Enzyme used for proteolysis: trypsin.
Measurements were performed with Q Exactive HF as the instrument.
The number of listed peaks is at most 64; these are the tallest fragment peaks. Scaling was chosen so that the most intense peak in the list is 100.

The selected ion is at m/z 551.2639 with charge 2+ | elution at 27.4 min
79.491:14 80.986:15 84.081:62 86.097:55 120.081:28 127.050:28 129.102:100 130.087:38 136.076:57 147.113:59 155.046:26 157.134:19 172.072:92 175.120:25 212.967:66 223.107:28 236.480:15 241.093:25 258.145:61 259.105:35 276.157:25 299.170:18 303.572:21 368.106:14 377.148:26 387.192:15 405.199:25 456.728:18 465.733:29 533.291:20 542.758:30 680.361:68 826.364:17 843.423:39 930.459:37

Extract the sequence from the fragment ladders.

Neutral mass 1100.513 Da (precursor m/z 551.2639, 2+).

y ladder, read from the C-terminal end, beginning with water plus a proton (19.018):
y1 147.113: +128.095 = K
y2 276.157: +129.044 = E
y3 405.199: +129.042 = E
y4 533.291: +128.092 = K
y5 680.361: +147.070 = F
y6 843.423: +163.062 = Y
y7 930.459: +87.036 = S
What is left from the last y ion to MH+: 171.06 = possibly G + N

Starting from a proton (1.007), the b series reads from the N-terminus:
b2 172.072: +171.065 = possibly G + N
b3 259.105: +87.033 = S
b? 826.364: +567.259 = unidentified residues
Going from the last b ion to the whole peptide (MH+ minus water): 257.15 = possibly E + K, or R + T

Reading, N- to C-terminus: <gap 171.065>SYFKEEK (unresolved stretches are given as masses).

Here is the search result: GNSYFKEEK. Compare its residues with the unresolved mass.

GN accounts for the 171.065 gap (calc. 171.064).
Calculated mass 1100.514 Da; observed 1100.513 Da.

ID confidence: 0.99
What each peak is: [(129.102, "y1-H2O"), (172.072, "b2"), (680.361, "y5"), (84.081, "immonium K-NH3"), (258.145, "y2-H2O"), (147.113, "y1"), (136.076, "immonium Y"), (843.423, "y6"), (130.087, "y1-NH3"), (930.459, "y7"), (259.105, "b3"), (542.758, "p-NH3 2+"), (465.733, "y7 2+"), (120.081, "immonium F"), (155.046, "b2-NH3"), (276.157, "y2"), (405.199, "y3"), (241.093, "b3-H2O"), (533.291, "y4"), (456.728, "y7-H2O 2+"), (826.364, "b7"), (387.192, "y3-H2O")]